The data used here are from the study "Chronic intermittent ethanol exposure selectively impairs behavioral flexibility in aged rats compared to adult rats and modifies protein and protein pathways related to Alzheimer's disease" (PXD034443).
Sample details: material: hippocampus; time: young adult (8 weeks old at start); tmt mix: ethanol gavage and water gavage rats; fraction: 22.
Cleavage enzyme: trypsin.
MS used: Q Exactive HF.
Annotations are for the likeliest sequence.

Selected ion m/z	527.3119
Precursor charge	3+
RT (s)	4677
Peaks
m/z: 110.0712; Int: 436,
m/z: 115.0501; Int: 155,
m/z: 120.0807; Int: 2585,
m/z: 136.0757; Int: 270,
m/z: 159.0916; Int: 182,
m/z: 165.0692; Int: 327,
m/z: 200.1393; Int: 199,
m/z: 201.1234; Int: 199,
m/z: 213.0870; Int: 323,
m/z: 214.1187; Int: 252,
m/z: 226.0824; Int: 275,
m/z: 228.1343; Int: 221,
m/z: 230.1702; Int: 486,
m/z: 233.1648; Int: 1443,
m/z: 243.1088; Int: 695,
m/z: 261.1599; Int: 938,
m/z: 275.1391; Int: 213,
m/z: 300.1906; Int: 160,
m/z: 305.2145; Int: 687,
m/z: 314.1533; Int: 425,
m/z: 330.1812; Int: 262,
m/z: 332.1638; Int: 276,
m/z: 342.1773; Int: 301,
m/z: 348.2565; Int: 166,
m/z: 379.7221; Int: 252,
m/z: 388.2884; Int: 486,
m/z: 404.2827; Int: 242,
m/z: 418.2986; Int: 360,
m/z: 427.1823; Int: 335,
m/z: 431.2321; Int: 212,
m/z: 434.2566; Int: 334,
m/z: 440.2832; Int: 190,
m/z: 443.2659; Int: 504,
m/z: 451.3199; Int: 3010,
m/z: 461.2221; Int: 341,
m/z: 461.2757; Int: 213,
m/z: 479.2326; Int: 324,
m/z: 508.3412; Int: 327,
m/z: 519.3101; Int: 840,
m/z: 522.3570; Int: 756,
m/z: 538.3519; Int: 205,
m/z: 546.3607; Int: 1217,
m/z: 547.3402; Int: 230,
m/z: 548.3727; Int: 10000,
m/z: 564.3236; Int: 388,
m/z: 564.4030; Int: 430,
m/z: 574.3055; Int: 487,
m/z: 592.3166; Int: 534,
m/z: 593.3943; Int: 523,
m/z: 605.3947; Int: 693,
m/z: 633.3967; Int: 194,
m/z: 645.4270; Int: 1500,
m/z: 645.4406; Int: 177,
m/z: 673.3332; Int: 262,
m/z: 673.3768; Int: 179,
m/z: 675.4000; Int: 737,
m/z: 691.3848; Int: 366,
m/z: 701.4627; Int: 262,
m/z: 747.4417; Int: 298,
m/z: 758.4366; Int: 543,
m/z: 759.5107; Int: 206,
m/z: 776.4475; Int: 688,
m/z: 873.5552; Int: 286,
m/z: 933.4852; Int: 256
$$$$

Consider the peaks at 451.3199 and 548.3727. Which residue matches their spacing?
The gap is 97.0528, which matches proline (P), residue mass 97.0528.

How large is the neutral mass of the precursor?
With 1.00728 as the proton mass, (m/z − 1.00728) × 3 = 1578.914 Da.

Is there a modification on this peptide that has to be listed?
Yes, it has a TMTpro tag on K11.

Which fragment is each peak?
y1 +K(+304.21) (451.3199), y2 +P (548.3727), b2 +FL (261.1599), b4 +MS (479.2326), b5 +L (592.3166), b6 +V (691.3848), b8 +NQ (933.4852), b4-18 (461.2221), b5-18 (574.3055), b6-18 (673.3768), a2 (233.1648), a5 (564.3236), int(QV-28) (200.1393), int(SL) (201.1234), int(VN) (214.1187), int(QV) (228.1343), int(NQ) (243.1088), int(SLV) (300.1906), int(LMS-18) (314.1533), int(LMS) (332.1638), int(VNQ) (342.1773), int(MSLV) (431.2321), F immonium (120.0807), whole tag (305.2145)

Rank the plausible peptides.
FLMSLVNQVPK(+304.21)
Estimated confidence: very strong, 99%